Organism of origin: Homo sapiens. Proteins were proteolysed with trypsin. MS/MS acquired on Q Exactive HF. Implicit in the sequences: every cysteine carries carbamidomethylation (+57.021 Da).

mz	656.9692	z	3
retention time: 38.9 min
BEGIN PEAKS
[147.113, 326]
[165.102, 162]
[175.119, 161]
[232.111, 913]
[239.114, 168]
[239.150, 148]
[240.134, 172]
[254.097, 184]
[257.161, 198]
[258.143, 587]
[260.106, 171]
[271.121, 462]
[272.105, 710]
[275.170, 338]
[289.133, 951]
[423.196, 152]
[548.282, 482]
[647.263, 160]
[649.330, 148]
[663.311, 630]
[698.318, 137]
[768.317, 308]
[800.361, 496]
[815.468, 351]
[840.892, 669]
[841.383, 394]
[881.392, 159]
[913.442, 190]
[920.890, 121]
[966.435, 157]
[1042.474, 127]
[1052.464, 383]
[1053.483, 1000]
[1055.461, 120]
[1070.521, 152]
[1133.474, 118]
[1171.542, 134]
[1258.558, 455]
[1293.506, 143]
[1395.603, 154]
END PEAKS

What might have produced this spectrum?
KCPSTHSEELHDCIQK
P(correct): 99%
Also possible: n/a

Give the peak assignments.
mz,ion
289.13,b2
272.11,b2-NH3
840.89,y14++
663.31,y5
258.14,y2-NH3
800.36,y6
548.28,y4
271.12,b2-H2O
1258.56,y10
275.17,y2
147.11,y1
257.16,y2-H2O
913.44,y7
239.11,int(TH)
423.20,int(PSTH)
698.32,y11++
1171.54,y9
920.89,y15++